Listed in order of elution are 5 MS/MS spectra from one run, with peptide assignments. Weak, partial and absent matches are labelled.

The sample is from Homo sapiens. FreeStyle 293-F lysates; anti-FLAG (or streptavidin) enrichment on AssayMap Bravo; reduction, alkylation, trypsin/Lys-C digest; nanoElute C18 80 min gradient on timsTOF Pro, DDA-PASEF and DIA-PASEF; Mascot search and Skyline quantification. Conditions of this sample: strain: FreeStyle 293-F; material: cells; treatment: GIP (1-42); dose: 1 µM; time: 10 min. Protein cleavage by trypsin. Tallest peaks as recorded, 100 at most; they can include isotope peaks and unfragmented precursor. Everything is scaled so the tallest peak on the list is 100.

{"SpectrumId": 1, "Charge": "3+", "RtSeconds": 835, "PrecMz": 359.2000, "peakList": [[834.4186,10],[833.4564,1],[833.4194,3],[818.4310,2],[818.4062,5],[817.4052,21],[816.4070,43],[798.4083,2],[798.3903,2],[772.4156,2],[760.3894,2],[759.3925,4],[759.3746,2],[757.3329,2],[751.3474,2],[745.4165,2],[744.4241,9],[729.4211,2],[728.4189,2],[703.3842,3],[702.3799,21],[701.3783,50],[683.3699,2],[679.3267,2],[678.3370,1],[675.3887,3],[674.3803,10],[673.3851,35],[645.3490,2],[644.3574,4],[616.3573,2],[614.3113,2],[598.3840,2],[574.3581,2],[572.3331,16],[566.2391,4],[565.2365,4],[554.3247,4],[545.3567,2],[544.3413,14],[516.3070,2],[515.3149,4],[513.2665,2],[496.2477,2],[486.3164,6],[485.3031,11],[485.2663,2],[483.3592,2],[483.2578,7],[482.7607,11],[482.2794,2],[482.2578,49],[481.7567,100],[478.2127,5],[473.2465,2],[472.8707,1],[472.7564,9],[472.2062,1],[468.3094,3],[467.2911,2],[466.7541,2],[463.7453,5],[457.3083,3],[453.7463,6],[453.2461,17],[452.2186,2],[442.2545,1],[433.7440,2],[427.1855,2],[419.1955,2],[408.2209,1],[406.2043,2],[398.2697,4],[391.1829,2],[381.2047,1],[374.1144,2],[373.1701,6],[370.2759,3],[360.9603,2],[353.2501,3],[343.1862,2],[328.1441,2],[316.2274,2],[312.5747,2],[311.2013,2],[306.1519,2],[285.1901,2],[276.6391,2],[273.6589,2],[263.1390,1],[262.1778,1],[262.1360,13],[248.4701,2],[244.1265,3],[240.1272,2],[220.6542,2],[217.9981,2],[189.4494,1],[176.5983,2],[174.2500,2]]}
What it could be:
1) LGGK[+42.0470]LSSEDK: 85%
2) something else: 15%
Precursor mass error: -12.9 ppm
Cleavages seen: 7 of 9
Peak identities: y2-H2O at 244.1265, y2 at 262.1360, y2 isotope at 263.1390, int GGK[+42.0470] at 285.1901, a4 at 370.2759, y3-H2O at 373.1701, y3 at 391.1829, b4 at 398.2697, y8²⁺ at 453.2461, y8²⁺ isotope at 453.7463, y9-H2O²⁺ at 472.7564, y9-NH3²⁺ at 473.2465, y4 at 478.2127, y9²⁺ at 481.7567, y9²⁺ isotope at 482.2578, y9²⁺ 2nd isotope at 482.7607, y9²⁺ 3rd isotope at 483.2578, y5 at 565.2365, b6 at 598.3840, y6 at 678.3370

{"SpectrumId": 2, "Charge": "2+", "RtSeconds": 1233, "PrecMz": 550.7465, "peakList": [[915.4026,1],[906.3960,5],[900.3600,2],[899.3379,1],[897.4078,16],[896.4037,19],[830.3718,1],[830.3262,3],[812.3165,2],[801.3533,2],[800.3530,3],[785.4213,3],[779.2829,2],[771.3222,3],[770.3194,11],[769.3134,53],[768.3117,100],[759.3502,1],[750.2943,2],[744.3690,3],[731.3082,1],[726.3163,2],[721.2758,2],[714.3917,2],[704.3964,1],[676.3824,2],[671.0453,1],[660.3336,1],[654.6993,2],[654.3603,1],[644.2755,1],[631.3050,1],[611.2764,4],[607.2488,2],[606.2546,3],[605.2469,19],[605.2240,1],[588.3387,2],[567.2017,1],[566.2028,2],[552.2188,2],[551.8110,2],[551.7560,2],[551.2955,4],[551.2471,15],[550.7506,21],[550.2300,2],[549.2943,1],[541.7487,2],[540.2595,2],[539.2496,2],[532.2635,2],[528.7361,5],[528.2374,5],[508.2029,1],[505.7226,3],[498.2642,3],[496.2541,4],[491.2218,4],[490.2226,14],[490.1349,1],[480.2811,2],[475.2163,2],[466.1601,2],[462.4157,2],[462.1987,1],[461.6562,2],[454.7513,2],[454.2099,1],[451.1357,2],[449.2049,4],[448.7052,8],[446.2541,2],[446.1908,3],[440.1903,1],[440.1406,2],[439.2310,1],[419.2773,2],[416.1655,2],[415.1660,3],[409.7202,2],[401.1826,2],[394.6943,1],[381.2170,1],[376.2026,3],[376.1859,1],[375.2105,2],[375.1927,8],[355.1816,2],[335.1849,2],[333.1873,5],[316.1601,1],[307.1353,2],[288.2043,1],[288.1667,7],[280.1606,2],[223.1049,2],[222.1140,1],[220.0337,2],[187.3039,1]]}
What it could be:
1) [+57.0215]-FKYDDAER: 80%
2) something else: 20%
Peak identities: b2-NH3 at 316.1601, b2 at 333.1873, y3 at 375.1927, y7-NH3²⁺ at 440.1903, y7²⁺ at 448.7052, y7²⁺ isotope at 449.2049, y4 at 490.2226, y4 isotope at 491.2218, b3 at 496.2541, parent-H2O²⁺ at 541.7487, parent²⁺ at 550.7506, parent²⁺ isotope at 551.2471, y5 at 605.2469, y5 isotope at 606.2546, b4 at 611.2764, y6-H2O at 750.2943, y6 at 768.3117, y6 isotope at 769.3134, y6 2nd isotope at 770.3194, y6 3rd isotope at 771.3222, y7 at 896.4037, y7 isotope at 897.4078

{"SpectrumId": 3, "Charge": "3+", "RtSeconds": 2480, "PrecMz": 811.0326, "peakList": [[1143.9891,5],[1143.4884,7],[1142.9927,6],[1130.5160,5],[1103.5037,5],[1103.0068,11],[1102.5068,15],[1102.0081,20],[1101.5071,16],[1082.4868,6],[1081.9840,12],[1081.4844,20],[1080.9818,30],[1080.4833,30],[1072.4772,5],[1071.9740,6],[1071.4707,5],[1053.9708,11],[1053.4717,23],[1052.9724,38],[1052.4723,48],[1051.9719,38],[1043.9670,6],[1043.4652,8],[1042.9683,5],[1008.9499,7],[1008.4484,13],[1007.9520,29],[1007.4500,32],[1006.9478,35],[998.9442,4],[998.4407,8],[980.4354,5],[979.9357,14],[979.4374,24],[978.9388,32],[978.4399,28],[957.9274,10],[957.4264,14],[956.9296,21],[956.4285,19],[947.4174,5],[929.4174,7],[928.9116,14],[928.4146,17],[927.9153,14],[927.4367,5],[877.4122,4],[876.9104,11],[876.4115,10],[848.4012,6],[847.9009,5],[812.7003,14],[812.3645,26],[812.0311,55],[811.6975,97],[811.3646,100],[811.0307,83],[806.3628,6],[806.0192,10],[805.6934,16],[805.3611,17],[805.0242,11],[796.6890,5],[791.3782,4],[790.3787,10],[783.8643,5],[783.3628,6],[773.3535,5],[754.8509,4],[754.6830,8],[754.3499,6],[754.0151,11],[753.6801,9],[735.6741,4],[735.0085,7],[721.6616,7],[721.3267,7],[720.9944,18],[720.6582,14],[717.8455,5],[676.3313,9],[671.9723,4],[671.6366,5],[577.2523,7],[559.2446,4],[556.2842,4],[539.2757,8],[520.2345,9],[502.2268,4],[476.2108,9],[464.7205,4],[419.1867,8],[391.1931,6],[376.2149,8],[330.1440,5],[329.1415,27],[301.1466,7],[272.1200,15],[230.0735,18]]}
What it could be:
1) [+57.0215]-GDVFTC[+57.0215]SVMHEALHNHYTQK: 50%
2) GDVFTC[+57.0215]SVMH[+57.0215]EALHNHYTQK: 15%
3) GDVFTC[+57.0215]SVM[+57.0215]HEALHNHYTQK: 5%
4) something else: 30%
Peak identities, taking the likeliest candidate: b2 at 230.0735, a3 at 301.1466, b3 at 329.1415, b3 isotope at 330.1440, y3 at 376.2149, b4 at 476.2108, y4 at 539.2757, y9²⁺ at 556.2842, b5-H2O at 559.2446, b5 at 577.2523, y5 at 676.3313, y6-NH3 at 773.3535, y6 at 790.3787, y6 isotope at 791.3782, parent-H2O³⁺ at 805.0242, parent-H2O³⁺ isotope at 805.3611, parent-H2O³⁺ 2nd isotope at 805.6934, parent³⁺ at 811.0307, parent³⁺ isotope at 811.3646, parent³⁺ 2nd isotope at 811.6975, parent³⁺ 3rd isotope at 812.0311, y14²⁺ at 847.9009, y14²⁺ isotope at 848.4012, y7 at 927.4367, y15²⁺ at 927.9153, y15²⁺ isotope at 928.4146, y15²⁺ 2nd isotope at 928.9116, y15²⁺ 3rd isotope at 929.4174, y16²⁺ at 978.4399, y16²⁺ isotope at 978.9388, y16²⁺ 2nd isotope at 979.4374, y16²⁺ 3rd isotope at 979.9357, y17-H2O²⁺ at 1042.9683, y17-NH3²⁺ at 1043.4652, y17-NH3²⁺ isotope at 1043.9670, y17²⁺ at 1051.9719, y17²⁺ isotope at 1052.4723, y17²⁺ 2nd isotope at 1052.9724, y17²⁺ 3rd isotope at 1053.4717, y18²⁺ at 1101.5071, y18²⁺ isotope at 1102.0081, y18²⁺ 2nd isotope at 1102.5068, y18²⁺ 3rd isotope at 1103.0068, b19²⁺ at 1142.9927, b19²⁺ isotope at 1143.4884, b19²⁺ 2nd isotope at 1143.9891

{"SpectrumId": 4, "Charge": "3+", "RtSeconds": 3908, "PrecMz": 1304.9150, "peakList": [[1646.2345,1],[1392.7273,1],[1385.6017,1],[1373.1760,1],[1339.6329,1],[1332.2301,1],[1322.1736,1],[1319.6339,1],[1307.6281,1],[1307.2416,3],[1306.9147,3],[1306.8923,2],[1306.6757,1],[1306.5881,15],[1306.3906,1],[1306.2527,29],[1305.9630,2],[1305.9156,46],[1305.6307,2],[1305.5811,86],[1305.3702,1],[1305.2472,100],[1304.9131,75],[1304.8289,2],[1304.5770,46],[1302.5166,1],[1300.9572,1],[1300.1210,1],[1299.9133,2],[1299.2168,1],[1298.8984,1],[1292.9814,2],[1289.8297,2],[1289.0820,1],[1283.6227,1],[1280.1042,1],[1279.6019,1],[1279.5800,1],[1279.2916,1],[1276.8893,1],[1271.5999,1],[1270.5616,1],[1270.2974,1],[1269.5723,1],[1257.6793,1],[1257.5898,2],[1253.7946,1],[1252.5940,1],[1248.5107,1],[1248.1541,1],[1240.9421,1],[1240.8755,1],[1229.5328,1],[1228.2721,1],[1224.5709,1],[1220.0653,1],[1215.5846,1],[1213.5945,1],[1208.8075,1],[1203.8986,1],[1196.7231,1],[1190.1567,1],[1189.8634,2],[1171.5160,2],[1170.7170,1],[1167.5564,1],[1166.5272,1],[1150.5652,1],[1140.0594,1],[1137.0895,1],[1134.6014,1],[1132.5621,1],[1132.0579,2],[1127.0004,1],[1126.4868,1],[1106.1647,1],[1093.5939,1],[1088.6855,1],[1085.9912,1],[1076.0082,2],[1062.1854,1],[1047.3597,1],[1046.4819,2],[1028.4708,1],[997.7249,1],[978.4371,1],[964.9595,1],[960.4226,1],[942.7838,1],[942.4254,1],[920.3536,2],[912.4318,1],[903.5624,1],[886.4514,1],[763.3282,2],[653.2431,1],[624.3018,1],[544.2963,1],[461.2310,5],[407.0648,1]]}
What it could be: unassigned

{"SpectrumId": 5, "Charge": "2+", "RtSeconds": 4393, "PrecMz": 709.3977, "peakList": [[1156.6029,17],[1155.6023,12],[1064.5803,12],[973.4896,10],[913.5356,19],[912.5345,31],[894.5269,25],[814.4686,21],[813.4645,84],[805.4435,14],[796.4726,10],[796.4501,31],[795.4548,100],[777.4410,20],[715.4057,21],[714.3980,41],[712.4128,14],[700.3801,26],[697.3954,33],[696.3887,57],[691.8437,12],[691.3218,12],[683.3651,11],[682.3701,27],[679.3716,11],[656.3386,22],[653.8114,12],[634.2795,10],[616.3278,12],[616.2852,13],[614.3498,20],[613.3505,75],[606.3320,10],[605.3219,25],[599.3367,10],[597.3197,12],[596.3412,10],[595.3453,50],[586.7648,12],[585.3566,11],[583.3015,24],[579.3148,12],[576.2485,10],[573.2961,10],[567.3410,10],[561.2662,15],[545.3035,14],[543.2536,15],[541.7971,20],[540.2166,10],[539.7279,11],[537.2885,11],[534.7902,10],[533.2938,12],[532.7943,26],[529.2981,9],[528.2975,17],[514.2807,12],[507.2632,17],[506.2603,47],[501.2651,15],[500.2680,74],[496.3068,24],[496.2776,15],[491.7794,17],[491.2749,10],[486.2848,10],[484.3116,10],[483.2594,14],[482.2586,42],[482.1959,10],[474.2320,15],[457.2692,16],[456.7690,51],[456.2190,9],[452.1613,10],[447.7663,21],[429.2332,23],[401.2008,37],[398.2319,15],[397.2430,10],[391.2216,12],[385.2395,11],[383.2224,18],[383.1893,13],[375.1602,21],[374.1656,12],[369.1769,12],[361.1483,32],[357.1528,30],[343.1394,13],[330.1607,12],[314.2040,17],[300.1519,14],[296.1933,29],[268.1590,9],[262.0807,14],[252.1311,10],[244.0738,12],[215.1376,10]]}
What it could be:
1) VTLADITVVC[+57.0215]TLL: 99%
Precursor mass error: -6.3 ppm
Cleavages seen: 7 of 12
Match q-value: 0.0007
Termini: one end was not made by the enzyme
Peak identities: b3-H2O at 296.1933, int LAD at 300.1519, b3 at 314.2040, int DIT at 330.1607, int VC[+57.0215]T-H2O at 343.1394, int VC[+57.0215]T at 361.1483, b4 at 385.2395, int TLAD at 401.2008, int DITV at 429.2332, int VC[+57.0215]TL at 474.2320, b5-H2O at 482.2586, b5-H2O isotope at 483.2594, b5 at 500.2680, y4 at 506.2603, y4 isotope at 507.2632, a6 at 585.3566, b6-H2O at 595.3453, y5 at 605.3219, b6 at 613.3505, b6 isotope at 614.3498, b7-H2O at 696.3887, b7-H2O isotope at 697.3954, b7 at 714.3980, b7 isotope at 715.4057, b8-H2O at 795.4548, y7 at 805.4435, b8 at 813.4645, b8 isotope at 814.4686, b9-H2O at 894.5269, b9 at 912.5345, b9 isotope at 913.5356, b11-H2O at 1155.6023, b11-H2O isotope at 1156.6029